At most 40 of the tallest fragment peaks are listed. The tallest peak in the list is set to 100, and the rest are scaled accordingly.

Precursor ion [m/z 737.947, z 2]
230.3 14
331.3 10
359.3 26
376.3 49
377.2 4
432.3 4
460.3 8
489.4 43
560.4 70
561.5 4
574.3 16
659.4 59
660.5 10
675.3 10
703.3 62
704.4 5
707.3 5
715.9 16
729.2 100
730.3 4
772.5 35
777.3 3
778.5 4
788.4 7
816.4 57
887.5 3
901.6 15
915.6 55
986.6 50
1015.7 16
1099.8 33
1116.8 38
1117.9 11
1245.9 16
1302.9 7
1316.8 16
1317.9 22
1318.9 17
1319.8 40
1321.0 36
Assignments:
376.3	y1 +K[TMT6plex]
489.4	y2 +L
560.4	y3 +A
659.4	y4 +V
772.5	y5 +I
901.6	y6 +E
1015.7	y7 +N
1116.8	y8 +T
359.3	b1 +[TMT6plex]-E
460.3	b2 +T
574.3	b3 +N
703.3	b4 +E
816.4	b5 +I
915.6	b6 +V
986.6	b7 +A
1099.8	b8 +L
331.3	a1
432.3	a2
675.3	a4
788.4	a5
887.5	a6
729.2	precursor-H2O^2+
377.2	y1 M+1
561.5	y3 M+1
660.5	y4 M+1
704.4	b4 M+1
1117.9	y8 M+1
Putative peptide: [TMT6plex]-ETNEIVALK[TMT6plex] [99%]
Calculated monoisotopic mass: 1473.8808 Da
Intensity explained: 80%
Bonds covered: 8 of 8
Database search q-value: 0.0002
Observed mass: 1473.879 Da
Stretches of unproven order: none

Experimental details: The sample material stems from Paratrimastix pyriformis. The sample: material: cells; tmt channels: differential centrifugation subcellular fractions (LOPIT). Digestion protease: trypsin. Instrument and fragmentation method: Orbitrap Fusion, CID. Fragment tolerance: 0.5 m/z.